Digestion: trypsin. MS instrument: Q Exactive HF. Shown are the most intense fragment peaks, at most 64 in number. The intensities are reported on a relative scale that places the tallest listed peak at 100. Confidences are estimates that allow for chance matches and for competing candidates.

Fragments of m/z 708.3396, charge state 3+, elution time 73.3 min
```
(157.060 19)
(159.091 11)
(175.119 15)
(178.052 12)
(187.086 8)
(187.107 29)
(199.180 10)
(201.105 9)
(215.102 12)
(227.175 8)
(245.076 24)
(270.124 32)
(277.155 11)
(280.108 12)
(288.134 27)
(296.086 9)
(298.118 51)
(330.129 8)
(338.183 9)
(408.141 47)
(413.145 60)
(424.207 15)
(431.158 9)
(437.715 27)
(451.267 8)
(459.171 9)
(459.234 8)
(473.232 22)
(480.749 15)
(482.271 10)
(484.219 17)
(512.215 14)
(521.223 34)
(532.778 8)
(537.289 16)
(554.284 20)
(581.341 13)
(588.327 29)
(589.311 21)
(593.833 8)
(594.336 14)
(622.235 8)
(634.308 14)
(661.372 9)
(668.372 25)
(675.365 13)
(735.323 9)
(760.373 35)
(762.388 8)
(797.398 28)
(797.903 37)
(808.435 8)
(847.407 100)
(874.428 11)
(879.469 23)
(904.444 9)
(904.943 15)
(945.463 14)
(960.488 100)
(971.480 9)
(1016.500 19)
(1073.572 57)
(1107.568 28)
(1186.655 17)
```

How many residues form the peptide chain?
17 residues.

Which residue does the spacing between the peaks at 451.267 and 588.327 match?
A difference of 137.060 is observed; it matches histidine (H), residue mass 137.059.

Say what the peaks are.
175.119 is y1; 338.183 is y2; 451.267 is y3; 588.327 is y4; 760.373 is y6; 847.407 is y7; 424.207 is y7(2+); 960.488 is y8; 480.749 is y8(2+); 1073.572 is y9; 537.289 is y9(2+); 1186.655 is y10; 593.833 is y10(2+); 675.365 is y11(2+); 797.398 is y13(2+); 904.444 is y15(2+); 431.158 is b3; 298.118 is b2-H2O; 413.145 is b3-H2O; 512.215 is b4-H2O; 288.134 is a2; 187.107 is internal DV-CO; 199.180 is internal LI-CO; 215.102 is internal DV; 227.175 is internal LI; 245.076 is internal DE; 277.155 is internal YL; 330.129 is internal DVD; 408.141 is internal DEY; 459.171 is internal DVDE; 521.223 is internal DEYL; 159.091 is immonium W; 797.903 is y13(2+)+i; 904.943 is y15(2+)+i

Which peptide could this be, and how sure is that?
1. EWDVDEYLILSGDHLYR (confidence 0.99)

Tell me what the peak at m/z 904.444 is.
The ion y15(2+) accounts for m/z 904.444: the last 15 residues (DVDEYLILSGDHLYR), charge 2+.

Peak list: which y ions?
y1, y2, y3, y4, y6, y7, y8, y9, y10, y11, y13 and y15.